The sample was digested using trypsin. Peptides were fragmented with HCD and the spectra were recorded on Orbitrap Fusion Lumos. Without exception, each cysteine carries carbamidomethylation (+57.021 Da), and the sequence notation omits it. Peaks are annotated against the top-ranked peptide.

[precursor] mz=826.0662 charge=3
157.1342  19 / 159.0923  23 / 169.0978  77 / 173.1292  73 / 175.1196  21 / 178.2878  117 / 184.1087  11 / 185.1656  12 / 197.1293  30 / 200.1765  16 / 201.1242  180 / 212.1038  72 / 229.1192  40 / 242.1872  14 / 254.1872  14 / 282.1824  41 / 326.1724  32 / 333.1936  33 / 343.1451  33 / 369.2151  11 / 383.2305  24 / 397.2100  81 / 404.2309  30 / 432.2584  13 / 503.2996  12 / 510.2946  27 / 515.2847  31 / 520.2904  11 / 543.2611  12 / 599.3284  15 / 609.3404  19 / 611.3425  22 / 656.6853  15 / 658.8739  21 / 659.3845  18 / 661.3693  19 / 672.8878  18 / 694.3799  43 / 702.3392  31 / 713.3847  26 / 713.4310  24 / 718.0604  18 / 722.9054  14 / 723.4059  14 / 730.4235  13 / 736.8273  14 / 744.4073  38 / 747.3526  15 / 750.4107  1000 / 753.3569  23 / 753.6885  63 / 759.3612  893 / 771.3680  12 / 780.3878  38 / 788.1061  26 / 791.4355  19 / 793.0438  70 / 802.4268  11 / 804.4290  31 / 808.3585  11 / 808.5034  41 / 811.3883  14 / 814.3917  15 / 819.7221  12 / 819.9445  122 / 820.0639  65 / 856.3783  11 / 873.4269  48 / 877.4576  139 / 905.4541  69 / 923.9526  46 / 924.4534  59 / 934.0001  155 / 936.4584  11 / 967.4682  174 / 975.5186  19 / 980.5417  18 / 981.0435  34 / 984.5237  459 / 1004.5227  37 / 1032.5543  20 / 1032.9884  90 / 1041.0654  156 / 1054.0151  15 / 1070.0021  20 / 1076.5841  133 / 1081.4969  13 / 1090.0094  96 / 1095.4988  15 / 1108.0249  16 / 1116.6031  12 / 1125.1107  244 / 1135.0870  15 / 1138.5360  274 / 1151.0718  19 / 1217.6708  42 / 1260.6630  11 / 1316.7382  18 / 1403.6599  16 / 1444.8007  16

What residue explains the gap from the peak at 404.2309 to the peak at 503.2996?
The distance between the peaks is 99.0687, which fits the residue mass of valine (V), 99.0684.

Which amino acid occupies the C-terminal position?
K (lysine).

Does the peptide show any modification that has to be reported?
Yes - methylation on E15.

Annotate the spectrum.
y19+++ = 759.3612 | y19++ = 1138.5360 | b2 = 201.1242 | y16++ = 967.4682 | y18++ = 1090.0094 | y17++ = 1032.9884 | a2 = 173.1292 | y20+++ = 793.0438 | p-H2O+++ = 820.0639 | y15++ 13C = 924.4534 | y14++ = 873.4269 | y15++ = 923.9526 | y13++ = 780.3878 | y2 = 333.1936 | internal PNM = 343.1451 | y12++ = 702.3392 | y7 = 804.4290 | y3 = 404.2309 | imm W = 159.0923 | y6 = 661.3693 | y12 = 1403.6599 | y18-NH3++ = 1081.4969 | b5 = 543.2611 | y4 = 503.2996

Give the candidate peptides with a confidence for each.
* VTPNMSTWRPCDQVE(me)SAVAWK (confidence 85%)